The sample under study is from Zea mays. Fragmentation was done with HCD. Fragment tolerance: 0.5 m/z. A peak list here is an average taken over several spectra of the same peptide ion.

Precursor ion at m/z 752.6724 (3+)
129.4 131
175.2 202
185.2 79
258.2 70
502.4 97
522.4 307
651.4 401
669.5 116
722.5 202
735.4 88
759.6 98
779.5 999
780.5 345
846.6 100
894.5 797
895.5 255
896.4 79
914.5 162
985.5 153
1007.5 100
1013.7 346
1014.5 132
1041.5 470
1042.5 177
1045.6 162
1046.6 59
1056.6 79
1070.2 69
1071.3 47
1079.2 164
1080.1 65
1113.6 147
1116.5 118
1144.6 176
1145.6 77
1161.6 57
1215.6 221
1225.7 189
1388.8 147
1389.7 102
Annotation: 175.2 -> y1; 522.4 -> y4; 651.4 -> y5; 722.5 -> y6; 779.5 -> y7; 780.5 -> y7 13C; 846.6 -> y15-H2O++; 894.5 -> y8; 895.5 -> y8 13C; 1013.7 -> y18++; 1041.5 -> y9; 1042.5 -> y9 13C; 1070.2 -> y19-H2O++; 1079.2 -> y19++; 1144.6 -> b10; 1145.6 -> b10 13C; 1215.6 -> b11; 1225.7 -> y11; 1388.8 -> y12; 1389.7 -> y12 13C
Hits: {"VMDNSPHSYLAFDGAEEFAR": "99%"}
Elemental formula: C99H142N26O33S
Theoretical neutral mass: 2254.9953 Da
Intensity explained: 74%
Backbone bonds with an ion: 12 of 19
Order not shown by the fragments: D3-S8, E17-A19